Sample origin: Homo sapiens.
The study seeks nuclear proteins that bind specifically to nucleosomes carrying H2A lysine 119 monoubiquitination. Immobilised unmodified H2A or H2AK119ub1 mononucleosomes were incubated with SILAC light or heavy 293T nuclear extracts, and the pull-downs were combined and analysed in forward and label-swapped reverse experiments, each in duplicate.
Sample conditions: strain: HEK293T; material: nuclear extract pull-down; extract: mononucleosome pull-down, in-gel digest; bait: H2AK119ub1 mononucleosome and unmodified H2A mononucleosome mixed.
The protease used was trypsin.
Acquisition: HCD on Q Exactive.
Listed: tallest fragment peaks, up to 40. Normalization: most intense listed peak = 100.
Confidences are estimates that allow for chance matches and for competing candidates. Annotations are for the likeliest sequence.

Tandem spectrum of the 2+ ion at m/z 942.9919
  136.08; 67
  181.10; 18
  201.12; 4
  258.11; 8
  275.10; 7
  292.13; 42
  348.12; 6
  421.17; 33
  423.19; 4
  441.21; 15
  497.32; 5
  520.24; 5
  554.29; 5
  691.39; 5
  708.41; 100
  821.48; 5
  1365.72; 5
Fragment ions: 136.08 is imm Y | 201.12 is int(VT) | 258.11 is int(QE) | 275.10 is b2-NH3 | 292.13 is b2 | 421.17 is b3 | 441.21 is int(PNTQ) | 497.32 is y4 | 520.24 is b4 | 554.29 is int(PNTQI) | 691.39 is y6-NH3 | 708.41 is y6 | 821.48 is y7 | 1365.72 is y12
Leading candidate: YQEVTNTDLIPNTQIK[Label:13C(6)15N(2)]
ID confidence: high, 90%
Elemental formula: C76[13C]6H133N19[15N]2O29
Cleavages seen: 6 of 15
Taxon: Homo sapiens
Measured neutral mass: 1883.969 Da
Residues the ladder does not order: Y1-Q2, T5-L9, P11-N12, T13-K16